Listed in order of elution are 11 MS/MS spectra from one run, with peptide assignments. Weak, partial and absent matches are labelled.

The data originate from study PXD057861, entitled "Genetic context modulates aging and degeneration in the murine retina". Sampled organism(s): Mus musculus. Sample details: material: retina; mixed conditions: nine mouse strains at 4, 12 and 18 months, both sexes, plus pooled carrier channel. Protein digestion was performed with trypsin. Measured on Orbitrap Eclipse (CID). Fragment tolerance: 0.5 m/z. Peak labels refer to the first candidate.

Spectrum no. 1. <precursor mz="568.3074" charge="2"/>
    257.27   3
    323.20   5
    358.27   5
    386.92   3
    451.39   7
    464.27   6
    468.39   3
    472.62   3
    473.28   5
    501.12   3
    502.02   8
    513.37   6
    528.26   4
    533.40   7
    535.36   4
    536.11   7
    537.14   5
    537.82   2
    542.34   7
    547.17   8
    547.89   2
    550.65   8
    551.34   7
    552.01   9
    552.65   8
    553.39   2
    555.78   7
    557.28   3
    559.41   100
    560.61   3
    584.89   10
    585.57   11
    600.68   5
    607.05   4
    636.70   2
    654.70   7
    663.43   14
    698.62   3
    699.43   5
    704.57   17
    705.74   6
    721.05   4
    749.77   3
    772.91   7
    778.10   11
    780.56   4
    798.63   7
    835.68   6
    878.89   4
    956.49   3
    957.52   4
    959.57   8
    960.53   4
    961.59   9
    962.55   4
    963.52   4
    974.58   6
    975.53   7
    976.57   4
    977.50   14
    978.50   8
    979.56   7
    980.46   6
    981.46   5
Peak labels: none made
Proposed peptides: no peptide assigned

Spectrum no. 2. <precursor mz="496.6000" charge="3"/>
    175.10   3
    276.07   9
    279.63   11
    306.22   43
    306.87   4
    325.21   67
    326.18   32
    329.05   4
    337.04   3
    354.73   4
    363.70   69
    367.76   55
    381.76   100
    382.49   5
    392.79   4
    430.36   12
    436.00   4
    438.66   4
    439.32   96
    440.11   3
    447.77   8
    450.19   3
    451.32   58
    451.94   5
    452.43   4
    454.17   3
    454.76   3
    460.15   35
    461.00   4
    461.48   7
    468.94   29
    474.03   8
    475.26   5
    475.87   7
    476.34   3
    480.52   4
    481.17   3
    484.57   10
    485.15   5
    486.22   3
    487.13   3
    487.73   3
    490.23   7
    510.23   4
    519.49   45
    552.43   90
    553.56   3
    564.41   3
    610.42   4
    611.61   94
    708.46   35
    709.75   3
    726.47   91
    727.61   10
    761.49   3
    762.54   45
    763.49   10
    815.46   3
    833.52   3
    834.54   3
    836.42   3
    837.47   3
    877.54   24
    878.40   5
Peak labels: 451.32 y1 +K(tmtpro) | 611.61 y2 +C(cam) | 306.22 y2++ | 726.47 y3 +D | 468.94 y5++ +PL | 552.43 b2 +(tmtpro)-SC(cam) | 762.54 b4 +PL | 381.76 b4++ | 877.54 b5 +D | 439.32 b5++ | 519.49 b6++ +C(cam) | 430.36 b5-H2O++ | 553.56 b2 isotope | 727.61 y3 isotope | 763.49 b4 isotope | 878.40 b5 isotope
Proposed peptides: {"(tmtpro)-SC(cam)PLDC(cam)K(tmtpro)": 0.80, "(tmtpro)-M(ox)VPNDC(cam)K(tmtpro)": 0.15}
Another sequence also explains some of the peaks.

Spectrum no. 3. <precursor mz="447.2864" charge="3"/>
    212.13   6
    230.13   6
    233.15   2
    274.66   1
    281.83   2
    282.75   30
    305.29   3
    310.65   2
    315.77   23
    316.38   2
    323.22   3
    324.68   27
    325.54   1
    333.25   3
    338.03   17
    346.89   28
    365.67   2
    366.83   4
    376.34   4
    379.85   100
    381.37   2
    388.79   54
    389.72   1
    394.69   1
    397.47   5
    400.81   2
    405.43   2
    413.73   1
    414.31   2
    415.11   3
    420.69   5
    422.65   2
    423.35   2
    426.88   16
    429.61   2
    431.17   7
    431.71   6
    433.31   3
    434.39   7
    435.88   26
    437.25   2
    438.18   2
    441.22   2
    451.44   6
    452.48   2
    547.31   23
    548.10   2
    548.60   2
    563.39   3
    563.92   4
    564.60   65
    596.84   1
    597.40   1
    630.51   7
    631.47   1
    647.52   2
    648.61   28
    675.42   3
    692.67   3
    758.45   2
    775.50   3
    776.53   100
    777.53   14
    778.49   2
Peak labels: 451.44 y1 +K(tmtpro) | 564.60 y2 +I | 282.75 y2++ | 692.67 y4 +AG | 346.89 y4++ | 397.47 y5++ +T | 547.31 b2 +(tmtpro)-LE | 648.61 b3 +T | 776.53 b5 +AG | 388.79 b5++ | 630.51 b3-H2O | 379.85 b5-H2O++ | 452.48 y1 isotope | 631.47 b3-H2O isotope | 777.53 b5 isotope
Proposed peptides: {"(tmtpro)-LETAGIK(tmtpro)": 0.30, "(tmtpro)-ETLAGLK(tmtpro)": 0.25, "(tmtpro)-DAAITLK(tmtpro)": 0.20, "anything else": 0.25}
Another sequence also explains some of the peaks.

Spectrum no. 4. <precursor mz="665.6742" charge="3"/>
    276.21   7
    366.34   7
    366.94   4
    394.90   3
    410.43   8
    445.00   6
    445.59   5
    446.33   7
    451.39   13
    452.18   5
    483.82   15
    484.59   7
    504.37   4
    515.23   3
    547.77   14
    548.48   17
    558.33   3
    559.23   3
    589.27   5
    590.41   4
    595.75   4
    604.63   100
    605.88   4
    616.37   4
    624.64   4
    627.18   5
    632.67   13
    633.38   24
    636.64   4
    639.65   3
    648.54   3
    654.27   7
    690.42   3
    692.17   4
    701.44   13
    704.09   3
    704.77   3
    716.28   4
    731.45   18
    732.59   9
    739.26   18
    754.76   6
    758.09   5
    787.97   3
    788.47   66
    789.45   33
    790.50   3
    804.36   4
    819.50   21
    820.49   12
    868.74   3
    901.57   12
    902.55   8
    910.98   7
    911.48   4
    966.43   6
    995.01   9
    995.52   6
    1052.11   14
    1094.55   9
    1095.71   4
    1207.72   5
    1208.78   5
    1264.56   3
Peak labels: 731.45 y6 | 366.34 y6++ | 788.47 y7 +G | 394.90 y7++ | 901.57 y8 +I | 451.39 y8++ | 504.37 b2 +(tmtpro)-AQ | 690.42 b3 +W | 819.50 b4 +E | 410.43 b4++ | 483.82 b5++ +F | 1094.55 b6 +Q | 547.77 b6++ | 1207.72 b7 +I | 604.63 b7++ | 632.67 b8++ +G | 616.37 y5-H2O | 732.59 y6 isotope | 789.45 y7 isotope | 820.49 b4 isotope | 902.55 y8 isotope | 1095.71 b6 isotope
Proposed peptides: {"(tmtpro)-AQWEFQIGPC(cam)EGIR": 0.99}
Share of listed intensity explained: 60%

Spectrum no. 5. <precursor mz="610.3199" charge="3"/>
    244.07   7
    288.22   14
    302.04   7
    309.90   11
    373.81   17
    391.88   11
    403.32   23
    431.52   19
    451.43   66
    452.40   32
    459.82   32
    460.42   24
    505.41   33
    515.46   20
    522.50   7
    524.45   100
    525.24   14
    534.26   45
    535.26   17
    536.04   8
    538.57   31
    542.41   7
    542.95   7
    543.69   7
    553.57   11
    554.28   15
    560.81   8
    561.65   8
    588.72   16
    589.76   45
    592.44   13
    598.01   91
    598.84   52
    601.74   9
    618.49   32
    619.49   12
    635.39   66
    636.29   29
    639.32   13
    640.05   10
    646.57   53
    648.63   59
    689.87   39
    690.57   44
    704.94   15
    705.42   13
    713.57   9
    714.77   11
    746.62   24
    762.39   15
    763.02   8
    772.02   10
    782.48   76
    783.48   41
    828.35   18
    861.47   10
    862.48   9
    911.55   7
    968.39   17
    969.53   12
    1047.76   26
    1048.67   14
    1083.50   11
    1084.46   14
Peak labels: 288.22 y2 +LR | 403.32 y3 +D | 534.26 y4 +M | 635.39 y5 +T | 782.48 y6 +F | 391.88 y6++ | 911.55 y7 +E | 968.39 y8 +G | 1083.50 y9 +D | 542.41 y9++ | 505.41 b2 +(tmtpro)-SL | 618.49 b3 +L | 746.62 b4 +Q | 861.47 b5 +D | 459.82 b6++ +G | 1047.76 b7 +E | 524.45 b7++ | 598.01 b8++ +F | 648.63 b9++ +T | 515.46 b7-H2O++ | 704.94 b10-H2O++ | 535.26 y4 isotope | 619.49 b3 isotope | 636.29 y5 isotope | 783.48 y6 isotope | 969.53 y8 isotope | 1048.67 b7 isotope
Proposed peptides: {"(tmtpro)-SLLQDGEFTMDLR": 0.99}
Share of listed intensity explained: 55%

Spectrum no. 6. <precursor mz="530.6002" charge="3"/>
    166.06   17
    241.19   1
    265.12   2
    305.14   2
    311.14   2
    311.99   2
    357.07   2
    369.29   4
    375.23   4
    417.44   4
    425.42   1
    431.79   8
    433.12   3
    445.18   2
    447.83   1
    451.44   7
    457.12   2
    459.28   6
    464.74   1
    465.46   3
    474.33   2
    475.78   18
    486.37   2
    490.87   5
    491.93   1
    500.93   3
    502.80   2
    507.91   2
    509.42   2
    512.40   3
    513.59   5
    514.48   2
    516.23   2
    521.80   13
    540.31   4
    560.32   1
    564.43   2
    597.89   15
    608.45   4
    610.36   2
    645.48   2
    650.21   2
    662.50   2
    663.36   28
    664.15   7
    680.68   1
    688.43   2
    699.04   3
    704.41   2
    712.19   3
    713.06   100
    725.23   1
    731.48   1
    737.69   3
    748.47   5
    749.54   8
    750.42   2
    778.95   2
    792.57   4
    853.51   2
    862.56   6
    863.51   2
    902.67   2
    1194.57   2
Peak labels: 166.06 y1 +F | 610.36 y5 | 509.42 b2 +(tmtpro)-FG | 608.45 b3 +V | 490.87 b6++ +EQD | 540.31 b7++ +V | 597.89 b8++ +D | 663.36 b9++ +M | 713.06 b10++ +V
Proposed peptides: {"(tmtpro)-FGVEQDVDMVF": 0.90}
Share of listed intensity explained: 50%

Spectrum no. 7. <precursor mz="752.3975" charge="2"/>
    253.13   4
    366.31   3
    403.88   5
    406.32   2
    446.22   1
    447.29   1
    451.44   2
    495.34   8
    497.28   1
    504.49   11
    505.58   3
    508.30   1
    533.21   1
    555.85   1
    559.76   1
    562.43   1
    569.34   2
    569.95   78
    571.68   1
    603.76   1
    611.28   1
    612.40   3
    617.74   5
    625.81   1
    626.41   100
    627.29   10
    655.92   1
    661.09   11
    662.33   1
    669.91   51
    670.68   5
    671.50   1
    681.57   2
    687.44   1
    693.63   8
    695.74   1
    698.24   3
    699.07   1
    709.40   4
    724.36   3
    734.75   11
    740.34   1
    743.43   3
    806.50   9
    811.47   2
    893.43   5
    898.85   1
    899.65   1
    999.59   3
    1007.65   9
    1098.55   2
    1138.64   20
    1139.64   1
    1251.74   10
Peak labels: 253.13 y2 +SF | 366.31 y3 +I | 698.24 y6 +SNM | 811.47 y7 +L | 999.59 y9 +GM | 693.63 b4 | 806.50 b5 +L | 893.43 b6 +S | 1007.65 b7 +N | 1138.64 b8 +M | 1251.74 b9 +I | 743.43 prec-H2O++ | 699.07 y6 isotope | 1139.64 b8 isotope
Proposed peptides: {"(tmtpro)-TVGMLSNMISF": 0.99}
Share of listed intensity explained: 19%

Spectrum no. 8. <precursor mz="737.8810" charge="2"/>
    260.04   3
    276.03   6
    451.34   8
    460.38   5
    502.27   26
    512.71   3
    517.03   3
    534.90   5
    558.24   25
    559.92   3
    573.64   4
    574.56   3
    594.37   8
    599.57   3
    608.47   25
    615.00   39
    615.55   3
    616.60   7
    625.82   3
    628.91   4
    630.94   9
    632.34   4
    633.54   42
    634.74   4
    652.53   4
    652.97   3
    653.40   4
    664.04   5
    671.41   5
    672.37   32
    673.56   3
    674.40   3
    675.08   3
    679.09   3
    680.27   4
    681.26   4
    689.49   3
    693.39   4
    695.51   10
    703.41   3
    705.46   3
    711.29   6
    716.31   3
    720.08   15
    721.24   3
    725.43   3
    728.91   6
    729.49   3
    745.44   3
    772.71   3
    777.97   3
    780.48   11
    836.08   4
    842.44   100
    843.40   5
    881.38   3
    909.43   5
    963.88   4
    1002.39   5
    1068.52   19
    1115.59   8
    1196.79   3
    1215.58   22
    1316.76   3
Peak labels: 260.04 y2 +QL | 633.54 y5 +PEF | 780.48 y6 +F | 909.43 y7 +E | 695.51 b3 +(tmtpro)-NFE | 842.44 b4 +F | 1068.52 b6 +PE | 1215.58 b7 +F | 728.91 prec-H2O++ | 843.40 b4 isotope
Proposed peptides: {"(tmtpro)-NFEFPEFQL": 0.99}
Share of listed intensity explained: 38%

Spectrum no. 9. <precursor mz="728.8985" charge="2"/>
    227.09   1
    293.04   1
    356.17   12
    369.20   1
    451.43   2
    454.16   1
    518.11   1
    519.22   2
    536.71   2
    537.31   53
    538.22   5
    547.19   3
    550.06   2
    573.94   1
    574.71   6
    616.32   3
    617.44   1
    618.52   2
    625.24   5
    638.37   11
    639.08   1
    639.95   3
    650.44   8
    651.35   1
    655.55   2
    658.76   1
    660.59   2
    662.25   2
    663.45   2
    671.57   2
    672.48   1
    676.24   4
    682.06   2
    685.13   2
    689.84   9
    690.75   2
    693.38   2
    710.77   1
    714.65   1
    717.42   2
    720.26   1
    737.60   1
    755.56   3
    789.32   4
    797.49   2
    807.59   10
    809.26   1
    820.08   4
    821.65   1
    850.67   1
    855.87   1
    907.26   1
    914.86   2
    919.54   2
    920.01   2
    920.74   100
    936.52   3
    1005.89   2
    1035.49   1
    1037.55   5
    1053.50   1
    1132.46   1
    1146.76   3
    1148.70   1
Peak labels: 537.31 y4 | 650.44 y5 +L | 807.59 b4 | 920.74 b5 +L | 1146.76 b7 +PE | 538.22 y4 isotope | 651.35 y5 isotope
Proposed peptides: {"(tmtpro)-LELFLPEEY": 0.99}
Share of listed intensity explained: 56%

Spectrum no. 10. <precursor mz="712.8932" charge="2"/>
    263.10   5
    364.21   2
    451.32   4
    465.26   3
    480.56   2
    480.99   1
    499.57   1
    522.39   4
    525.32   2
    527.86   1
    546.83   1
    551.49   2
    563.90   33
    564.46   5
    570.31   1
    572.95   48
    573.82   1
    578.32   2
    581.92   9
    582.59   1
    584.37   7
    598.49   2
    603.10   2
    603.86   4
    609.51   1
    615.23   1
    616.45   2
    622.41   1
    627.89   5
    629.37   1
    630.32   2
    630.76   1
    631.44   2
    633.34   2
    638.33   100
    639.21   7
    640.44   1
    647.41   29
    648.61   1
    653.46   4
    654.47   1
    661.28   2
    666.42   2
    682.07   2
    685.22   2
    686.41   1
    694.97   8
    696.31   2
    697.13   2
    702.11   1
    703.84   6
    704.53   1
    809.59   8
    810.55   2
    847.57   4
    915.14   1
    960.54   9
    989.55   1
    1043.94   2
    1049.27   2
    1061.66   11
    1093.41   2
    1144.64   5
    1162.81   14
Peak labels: 263.10 y2 +ML | 364.21 y3 +T | 465.26 y4 +T | 847.57 b4 | 960.54 b5 +L | 1061.66 b6 +T | 1162.81 b7 +T | 1144.64 b7-H2O | 703.84 prec-H2O++
Proposed peptides: {"(tmtpro)-LDQWLTTML": 0.85, "anything else": 0.15}
Share of listed intensity explained: 15%

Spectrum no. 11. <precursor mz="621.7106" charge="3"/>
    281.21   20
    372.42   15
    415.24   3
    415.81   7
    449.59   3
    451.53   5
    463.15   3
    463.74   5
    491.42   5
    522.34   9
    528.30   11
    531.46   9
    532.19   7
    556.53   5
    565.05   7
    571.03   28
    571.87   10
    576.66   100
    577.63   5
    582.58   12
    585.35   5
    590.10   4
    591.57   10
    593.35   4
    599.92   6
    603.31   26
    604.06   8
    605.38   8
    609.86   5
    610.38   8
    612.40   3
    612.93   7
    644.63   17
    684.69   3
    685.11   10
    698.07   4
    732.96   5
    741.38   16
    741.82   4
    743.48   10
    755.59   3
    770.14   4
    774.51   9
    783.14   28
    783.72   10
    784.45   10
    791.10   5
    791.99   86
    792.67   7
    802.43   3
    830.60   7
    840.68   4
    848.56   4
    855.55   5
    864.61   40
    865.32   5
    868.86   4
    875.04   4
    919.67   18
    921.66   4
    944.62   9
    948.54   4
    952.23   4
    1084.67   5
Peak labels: 281.21 y2 +YV | 919.67 y8 | 531.46 b2 +(tmtpro)-LL | 644.63 b3 +I | 743.48 b4 +V | 372.42 b4++ | 830.60 b5 +S | 944.62 b6 +N | 571.03 b8++ +PV | 685.11 b10++ +DI | 741.38 b11++ +L | 791.99 b12++ +T | 783.14 b12-H2O++ | 864.61 b13-H2O++
Proposed peptides: {"(tmtpro)-LLIVSNPVDILTYV": 0.90}
Share of listed intensity explained: 44%